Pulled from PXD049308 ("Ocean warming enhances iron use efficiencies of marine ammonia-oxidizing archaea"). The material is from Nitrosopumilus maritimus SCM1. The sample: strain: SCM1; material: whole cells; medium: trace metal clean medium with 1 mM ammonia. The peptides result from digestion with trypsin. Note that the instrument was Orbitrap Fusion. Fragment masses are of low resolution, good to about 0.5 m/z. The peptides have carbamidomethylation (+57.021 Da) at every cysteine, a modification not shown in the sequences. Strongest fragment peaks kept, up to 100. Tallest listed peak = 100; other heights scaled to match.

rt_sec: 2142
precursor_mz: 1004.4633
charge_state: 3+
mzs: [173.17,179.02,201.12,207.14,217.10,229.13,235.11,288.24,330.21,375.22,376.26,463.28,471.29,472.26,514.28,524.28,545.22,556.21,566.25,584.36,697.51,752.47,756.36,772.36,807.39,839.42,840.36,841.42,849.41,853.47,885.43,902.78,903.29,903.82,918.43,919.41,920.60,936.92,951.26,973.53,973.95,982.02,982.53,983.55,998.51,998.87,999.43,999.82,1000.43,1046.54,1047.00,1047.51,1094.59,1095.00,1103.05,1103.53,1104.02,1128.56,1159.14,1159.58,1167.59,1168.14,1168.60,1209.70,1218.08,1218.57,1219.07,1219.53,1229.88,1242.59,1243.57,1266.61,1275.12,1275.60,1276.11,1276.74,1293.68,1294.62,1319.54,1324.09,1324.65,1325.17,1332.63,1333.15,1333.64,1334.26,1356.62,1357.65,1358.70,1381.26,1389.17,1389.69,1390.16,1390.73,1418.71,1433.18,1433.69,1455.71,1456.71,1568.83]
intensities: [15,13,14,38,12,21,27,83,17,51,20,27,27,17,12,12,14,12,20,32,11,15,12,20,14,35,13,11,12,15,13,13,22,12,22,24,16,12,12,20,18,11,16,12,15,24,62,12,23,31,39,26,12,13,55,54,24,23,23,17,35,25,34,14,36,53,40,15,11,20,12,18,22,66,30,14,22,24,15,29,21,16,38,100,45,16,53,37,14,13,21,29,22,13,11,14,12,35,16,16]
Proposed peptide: FSLDNTELEQEHLVNNECSSVYDLR
Certainty: 99%
Also possible: none found
Modifications: only the fixed ones
Formula: C127H195N35O48S
Mass error: +2.2 ppm
Intensity explained: 36%
Bonds covered: 19 of 24
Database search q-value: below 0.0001
Taxon: Nitrosopumilus maritimus
Assigned peaks:
207.14 a2
217.10 b2-H2O
235.11 b2
288.24 y2
330.21 b3-H2O
463.28 b4
566.25 y4
752.47 y6
807.39 b7
839.42 y7
840.36 y7 M+1
853.47 y14++
885.43 b15++
982.02 y16++
999.43 y8
1046.54 y17++
1103.05 y18++
1128.56 y9
1159.58 b10-H2O
1167.59 y19++
1218.08 y20++
1242.59 y10
1243.57 y10 M+1
1275.12 y21++
1332.63 y22++
1356.62 y11
1357.65 y11 M+1
1389.17 y23++
1455.71 y12
1456.71 y12 M+1
1568.83 y13